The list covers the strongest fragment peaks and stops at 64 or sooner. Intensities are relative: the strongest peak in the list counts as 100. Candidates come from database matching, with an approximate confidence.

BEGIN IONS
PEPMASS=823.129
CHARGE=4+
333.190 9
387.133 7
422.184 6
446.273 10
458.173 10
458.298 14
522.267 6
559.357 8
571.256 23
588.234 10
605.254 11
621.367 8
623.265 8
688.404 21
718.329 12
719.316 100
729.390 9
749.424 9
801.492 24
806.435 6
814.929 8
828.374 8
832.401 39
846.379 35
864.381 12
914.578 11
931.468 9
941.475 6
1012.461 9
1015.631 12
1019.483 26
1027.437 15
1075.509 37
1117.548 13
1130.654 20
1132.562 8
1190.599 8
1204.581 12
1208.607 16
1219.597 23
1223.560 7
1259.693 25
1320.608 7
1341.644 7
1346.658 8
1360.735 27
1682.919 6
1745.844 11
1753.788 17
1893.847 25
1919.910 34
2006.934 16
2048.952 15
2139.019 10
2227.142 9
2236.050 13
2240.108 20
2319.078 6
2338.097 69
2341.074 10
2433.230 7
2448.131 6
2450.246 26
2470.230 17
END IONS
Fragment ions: 422.184 is y_3, 605.254 is b_5-H2O, 623.265 is b_5, 719.316 is y_6, 832.401 is y_7, 864.381 is b_8, 931.468 is y_8, 1027.437 is b_9, 1075.509 is y_19 2+, 1117.548 is y_9, 1204.581 is y_10, 1223.560 is b_11-H2O, 1341.644 is y_11, 1745.844 is y_15, 1919.910 is y_17, 2048.952 is y_18
Peptide call: QEYTTPSGYLTESSVSFAHSWVLPAESC[+57.0215]R
Estimated confidence: 99%
Formula: C145H213N37O49S; Bond coverage: 14 of 28; Stretches of unproven order: Q1-T5, P6-G8, V15-A18, P24-E26, S27-R29

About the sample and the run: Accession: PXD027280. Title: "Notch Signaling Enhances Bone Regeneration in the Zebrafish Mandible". Sampled organism(s): Danio rerio. Sample details: material: regenerating mandible tissue. The digest was prepared with trypsin. Instrument for these spectra: Q Exactive HF. Fragment m/z values are singly charged equivalents where a charge could be assigned, and as recorded otherwise.